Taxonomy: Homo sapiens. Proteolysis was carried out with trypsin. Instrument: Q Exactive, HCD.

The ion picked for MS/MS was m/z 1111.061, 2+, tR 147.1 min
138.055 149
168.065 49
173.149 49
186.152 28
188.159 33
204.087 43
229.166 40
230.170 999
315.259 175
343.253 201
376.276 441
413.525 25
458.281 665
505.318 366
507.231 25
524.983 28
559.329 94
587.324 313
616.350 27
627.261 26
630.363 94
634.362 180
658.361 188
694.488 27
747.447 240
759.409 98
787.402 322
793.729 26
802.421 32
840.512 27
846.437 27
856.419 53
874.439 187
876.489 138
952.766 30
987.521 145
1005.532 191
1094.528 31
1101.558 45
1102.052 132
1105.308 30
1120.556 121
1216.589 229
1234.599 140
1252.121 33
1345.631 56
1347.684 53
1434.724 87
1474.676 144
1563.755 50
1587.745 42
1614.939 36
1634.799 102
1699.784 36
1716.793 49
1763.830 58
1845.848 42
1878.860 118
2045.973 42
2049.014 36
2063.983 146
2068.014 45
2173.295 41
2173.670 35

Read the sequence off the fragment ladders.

The 2+ precursor at m/z 1111.061 corresponds to a neutral mass of 2220.107 Da.

The y series is read from the C-terminus and starts from water plus a proton (19.018):
y1 376.276: +357.258 = K(+229.16)
y2 505.318: +129.042 = E
y3 634.362: +129.044 = E
y4 747.447: +113.085 = L/I
y5 876.489: +129.042 = E
y6 1005.532: +129.043 = E
y7 1120.556: +115.024 = D
y8 1234.599: +114.043 = N
y9 1347.684: +113.085 = L/I
y10 1434.724: +87.040 = S
y11 1563.755: +129.031 = E
y12 1634.799: +71.044 = A
y13 1763.830: +129.031 = E
y14 1878.860: +115.030 = D
What remains between the final y ion and the whole peptide (MH+)? 342.25 = L/I with the terminal +229.16

b fragments, read from the N-terminus, starting with one proton (1.007):
b1 343.253: +342.246 = L/I with the terminal +229.16
b2 458.281: +115.028 = D
b3 587.324: +129.043 = E
b4 658.361: +71.037 = A
b5 787.402: +129.041 = E
b6 874.439: +87.037 = S
b7 987.521: +113.082 = L/I
b8 1101.558: +114.037 = N
b9 1216.589: +115.031 = D
b10 1345.631: +129.042 = E
b11 1474.676: +129.045 = E
b12 1587.745: +113.069 = L/I
b13 1716.793: +129.048 = E
b14 1845.848: +129.055 = E
Subtracting water and the last b ion from MH+: 357.26 = K(+229.16)

Assigned peptide [+229.1629]-IDEAESLNDEELEEK[+229.1629], theoretical mass 2220.105 Da. The ladders do not distinguish L from I.

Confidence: confident
What each peak is: 230.170 [cleaved tag] | 315.259 [a_1] | 343.253 [b_1] | 376.276 [y_1] | 458.281 [b_2] | 505.318 [y_2] | 559.329 [a_3] | 587.324 [b_3] | 616.350 [y_3-H2O] | 630.363 [a_4] | 634.362 [y_3] | 658.361 [b_4] | 747.447 [y_4] | 759.409 [a_5] | 787.402 [b_5] | 846.437 [a_6] | 856.419 [b_6-H2O] | 874.439 [b_6] | 876.489 [y_5] | 987.521 [b_7] | 1005.532 [y_6] | 1101.558 [b_8] | 1102.052 [precursor-H2O++] | 1120.556 [y_7] | 1216.589 [b_9] | 1234.599 [y_8] | 1345.631 [b_10] | 1347.684 [y_9] | 1434.724 [y_10] | 1474.676 [b_11] | 1563.755 [y_11] | 1587.745 [b_12] | 1634.799 [y_12] | 1699.784 [b_13-NH3] | 1716.793 [b_13] | 1763.830 [y_13] | 1845.848 [b_14] | 1878.860 [y_14]